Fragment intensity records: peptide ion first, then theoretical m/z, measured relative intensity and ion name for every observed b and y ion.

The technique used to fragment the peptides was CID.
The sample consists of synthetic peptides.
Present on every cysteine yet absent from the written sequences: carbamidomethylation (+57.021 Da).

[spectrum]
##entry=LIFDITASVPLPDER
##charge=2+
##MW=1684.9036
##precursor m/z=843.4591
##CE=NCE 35
Mass|relative abundance|Ion
304.162|2|y2
374.244|1|b3
419.188|2|y3
456.743|1|y8(2+)
489.271|1|b4
492.261|1|y9(2+)
516.241|16|y4
542.785|1|y10(2+)
599.327|1|y11(2+)
602.355|4|b5
629.325|1|y5
703.403|4|b6
726.378|100|y6
730.375|3|y13(2+)
774.440|6|b7
786.917|2|y14(2+)
825.446|35|y7
861.472|6|b8
912.479|16|y8
960.540|45|b9
983.516|7|y9
1057.593|2|b10
1084.563|7|y10
1170.677|11|b11
1197.647|1|y11
1267.730|1|b12
1312.674|1|y12
1382.757|1|b13
1459.743|1|y13
1511.799|2|b14

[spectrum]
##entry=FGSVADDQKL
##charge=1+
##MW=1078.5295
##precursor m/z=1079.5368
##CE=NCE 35
Mass|relative abundance|Ion
388.255|15|y3
391.198|4|b4
462.235|5|b5
503.282|31|y4
577.262|23|b6
618.309|27|y5
689.346|44|y6
692.289|63|b7
788.415|17|y7
820.347|45|b8
875.447|37|y8
932.468|9|y9
948.442|100|b9

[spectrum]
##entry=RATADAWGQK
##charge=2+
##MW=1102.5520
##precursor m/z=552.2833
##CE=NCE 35
Mass|relative abundance|Ion
228.146|3|b2
258.132|20|b5(2+)
275.171|8|y2
295.158|3|y5(2+)
329.193|4|b3
332.193|20|y3
352.672|1|y6(2+)
386.690|9|b7(2+)
388.190|4|y7(2+)
400.230|9|b4
415.201|6|b8(2+)
438.714|9|y8(2+)
474.233|4|y9(2+)
479.230|9|b9(2+)
515.257|100|b5
518.272|24|y4
586.294|39|b6
589.309|75|y5
704.336|8|y6
772.374|50|b7
775.373|5|y7
829.395|65|b8
876.421|14|y8
947.458|5|y9
957.454|58|b9

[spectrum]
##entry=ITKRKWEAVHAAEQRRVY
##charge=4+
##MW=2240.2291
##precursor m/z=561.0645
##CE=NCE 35
Mass|relative abundance|Ion
172.121|1|b3(2+)
182.081|2|y1
198.455|1|y4(3+)
209.815|1|b5(3+)
215.139|2|b2
219.129|1|y3(2+)
250.171|1|b4(2+)
271.841|1|b6(3+)
281.150|1|y2
284.156|1|y6(3+)
297.180|2|y4(2+)
314.219|6|b5(2+)
331.514|1|y8(3+)
361.209|50|y5(2+)
371.557|1|b9(3+)
377.200|11|y9(3+)
407.258|6|b6(2+)
410.223|2|y10(3+)
417.244|4|b10(3+)
425.730|2|y6(2+)
433.902|7|y11(3+)
437.251|3|y3
440.923|2|b11(3+)
461.249|4|y7(2+)
464.602|2|b12(3+)
471.780|15|b7(2+)
476.916|1|y12(3+)
496.767|15|y8(2+)
499.335|4|b4
507.298|18|b8(2+)
507.616|18|b13(3+)
538.943|11|y13(3+)
556.832|1|b9(2+)
565.297|4|y9(2+)
581.641|3|y14(3+)
593.352|4|y4
602.336|1|b15(3+)
614.831|21|y10(2+)
625.362|12|b10(2+)
627.430|9|b5
633.675|14|y15(3+)
650.349|46|y11(2+)
654.370|4|b16(3+)
660.880|5|b11(2+)
676.373|100|y16(3+)
687.392|3|b17(3+)
696.399|6|b12(2+)
714.871|27|y12(2+)
721.410|2|y5
760.920|45|b13(2+)
807.910|15|y13(2+)
813.509|1|b6
871.958|5|y14(2+)
921.490|1|y7
942.552|2|b7
950.008|1|y15(2+)
981.051|1|b16(2+)
992.527|1|y8
1013.589|1|b8
1112.657|2|b9
1129.586|1|y9
1320.754|1|b11

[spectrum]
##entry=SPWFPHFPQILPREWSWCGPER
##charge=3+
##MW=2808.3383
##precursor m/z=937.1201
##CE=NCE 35
Mass|relative abundance|Ion
304.162|1|y2
371.171|3|b3
376.679|1|b6(2+)
401.214|1|y3
446.193|1|y7(2+)
450.214|1|b7(2+)
458.236|1|y4
518.240|4|b4
539.232|1|y8(2+)
615.293|1|b5
618.266|1|y5
619.311|1|b10(2+)
724.380|2|b12(2+)
730.330|3|y11(2+)
752.352|2|b6
786.872|4|y12(2+)
802.430|2|b13(2+)
843.414|16|y13(2+)
866.952|3|b14(2+)
891.378|6|y7
899.420|7|b7
907.444|3|y14(2+)
955.970|30|y15(2+)
996.473|4|b8
1003.507|2|b16(2+)
1029.504|13|y16(2+)
1077.457|3|y8
1096.547|2|b17(2+)
1098.034|9|y17(2+)
1146.560|100|y18(2+)
1176.562|2|b18(2+)
1205.073|1|b19(2+)
1206.500|2|y9
1220.094|38|y19(2+)
1237.615|2|b10
1253.599|1|b20(2+)
1313.134|9|y20(2+)
1318.121|8|b21(2+)
1350.699|1|b11
1361.660|1|y21(2+)
1362.601|2|y10
1447.752|1|b12
1459.654|1|y11
1572.738|1|y12
1603.853|1|b13
1918.975|1|b15

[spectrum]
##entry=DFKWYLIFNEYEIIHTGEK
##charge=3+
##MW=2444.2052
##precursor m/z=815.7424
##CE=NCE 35
Mass|relative abundance|Ion
263.103|1|b2
276.155|1|y2
286.145|1|y5(2+)
289.142|1|b4(2+)
333.177|1|y3
391.198|3|b3
399.229|3|y7(2+)
427.216|1|b6(2+)
434.225|7|y4
463.751|2|y8(2+)
545.282|4|y9(2+)
557.292|2|b8(2+)
571.283|16|y5
577.277|8|b4
614.313|2|b9(2+)
678.835|6|b10(2+)
684.367|20|y6
740.340|32|b5
740.359|32|y12(2+)
760.366|9|b11(2+)
797.452|100|y7
824.888|1|b12(2+)
853.424|13|b6
853.443|13|y14(2+)
881.430|6|b13(2+)
926.494|17|y8
934.975|36|y15(2+)
966.508|13|b7
1006.501|12|b15(2+)
1028.015|65|y16(2+)
1057.025|8|b16(2+)
1085.536|3|b17(2+)
1089.557|10|y9
1092.062|10|y17(2+)
1113.577|7|b8
1150.057|6|b18(2+)
1165.596|2|y18(2+)
1218.600|3|y10
1227.620|1|b9
1332.643|4|y11
1356.662|2|b10
1479.711|2|y12
1592.796|1|y13
1648.768|1|b12
1761.852|1|b13